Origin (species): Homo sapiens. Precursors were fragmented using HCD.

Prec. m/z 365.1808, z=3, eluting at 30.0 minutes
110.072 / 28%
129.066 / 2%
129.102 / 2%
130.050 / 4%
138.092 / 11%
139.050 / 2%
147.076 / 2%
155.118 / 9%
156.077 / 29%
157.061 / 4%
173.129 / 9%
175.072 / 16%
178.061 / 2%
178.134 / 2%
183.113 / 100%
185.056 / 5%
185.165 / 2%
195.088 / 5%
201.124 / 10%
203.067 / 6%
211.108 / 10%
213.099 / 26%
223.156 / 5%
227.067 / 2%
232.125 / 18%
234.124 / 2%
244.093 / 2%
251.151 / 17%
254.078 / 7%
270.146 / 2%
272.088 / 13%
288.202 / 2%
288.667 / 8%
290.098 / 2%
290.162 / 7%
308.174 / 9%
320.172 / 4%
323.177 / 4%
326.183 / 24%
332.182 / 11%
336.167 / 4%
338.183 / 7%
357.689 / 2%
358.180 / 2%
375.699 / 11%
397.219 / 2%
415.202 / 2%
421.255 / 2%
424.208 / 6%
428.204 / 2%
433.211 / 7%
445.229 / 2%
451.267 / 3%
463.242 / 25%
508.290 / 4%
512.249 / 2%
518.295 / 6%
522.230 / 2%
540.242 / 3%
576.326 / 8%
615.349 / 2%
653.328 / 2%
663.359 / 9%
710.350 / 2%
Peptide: EVN(deam)SSLHLGH
Confidence: 0.99
Modifications: deamidation on N3
Intensity explained: 62%
Bond coverage: 8 of 9
Species: Homo sapiens
Order taken from the database: E1-V2
Explained peaks: 110.072 imm(H) | 147.076 internal-SS-CO | 156.077 y1 | 157.061 internal-SS-H2O | 175.072 internal-SS | 185.056 internal-N(deam)S-H2O | 195.088 y2-H2O | 201.124 a2 | 203.067 internal-N(deam)S | 211.108 b2-H2O | 213.099 y2 | 223.156 internal-LH-CO | 232.125 y4²⁺ | 251.151 internal-LH | 272.088 internal-N(deam)SS-H2O | 288.667 y5²⁺ | 290.098 internal-N(deam)SS | 308.174 y3-H2O | 320.172 internal-SLH-H2O | 323.177 y6-H2O²⁺ | 326.183 y3 | 332.182 y6²⁺ | 338.183 internal-SLH | 375.699 y7²⁺ | 421.255 internal-LHLG | 424.208 y8-H2O²⁺ | 433.211 y8²⁺ | 445.229 y4-H2O | 451.267 internal-SLHL | 463.242 y4 | 576.326 y5 | 663.359 y6